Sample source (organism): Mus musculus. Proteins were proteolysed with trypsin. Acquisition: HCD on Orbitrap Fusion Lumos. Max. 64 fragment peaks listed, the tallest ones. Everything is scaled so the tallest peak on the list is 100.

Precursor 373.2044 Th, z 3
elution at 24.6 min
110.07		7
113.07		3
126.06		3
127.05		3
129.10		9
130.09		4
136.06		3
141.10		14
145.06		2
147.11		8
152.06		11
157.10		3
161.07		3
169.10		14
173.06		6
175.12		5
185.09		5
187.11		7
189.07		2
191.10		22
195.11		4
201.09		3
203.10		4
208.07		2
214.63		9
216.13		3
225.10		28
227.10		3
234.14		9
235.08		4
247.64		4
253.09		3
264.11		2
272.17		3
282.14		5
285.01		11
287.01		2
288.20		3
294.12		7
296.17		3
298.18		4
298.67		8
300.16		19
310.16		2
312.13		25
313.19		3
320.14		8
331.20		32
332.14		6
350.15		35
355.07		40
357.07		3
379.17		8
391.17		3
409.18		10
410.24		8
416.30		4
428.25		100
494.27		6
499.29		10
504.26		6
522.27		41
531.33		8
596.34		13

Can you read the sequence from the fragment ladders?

The precursor has m/z 373.2044 and charge 3+, which gives a neutral mass of 1116.591 Da.

y series (read from the C-terminus; start 19.018, water plus a proton):
y1 147.11: +128.09 = K
y2 234.14: +87.03 = S
y3 331.20: +97.06 = P
y4 428.25: +97.05 = P
y5 499.29: +71.04 = A
y6 596.34: +97.05 = P
Gap between the last y ion and the whole peptide (MH+): 521.26 = residues not identified by this step

b ions: N-terminus first, starting mass one proton (1.007):
b2 225.10: +224.09 = tentatively H + S, order unknown
b3 312.13: +87.03 = S
b4 409.18: +97.05 = P
b5 522.27: +113.09 = L/I

Putting the steps together: (224.09 Da)SPLPAPPSK. This is not a full sequence. I and L are not distinguished.

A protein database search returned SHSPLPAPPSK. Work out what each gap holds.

224.09: SH, 224.091 by calculation
Its calculated mass is 1116.593 Da, and the precursor gives 1116.591.

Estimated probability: 99%
Fragment matches:
428.25	y4
522.27	b5
331.20	y3
225.10	b2
312.13	b3
141.10	internal PA-28
169.10	internal PA
596.34	y6
409.18	b4
499.29	y5
214.63	y4^2+
234.14	y2
129.10	y1-18
147.11	y1
298.67	y6^2+
410.24	y4-18
110.07	Imm-H
294.12	b3-18
494.27	a5
504.26	b5-18
185.09	internal SP
282.14	internal PPS
298.18	internal SPL
130.09	y1-17
195.11	internal PP
313.19	y3-18
216.13	y2-18
391.17	b4-18
157.10	y3-18^2+
310.16	b6^2+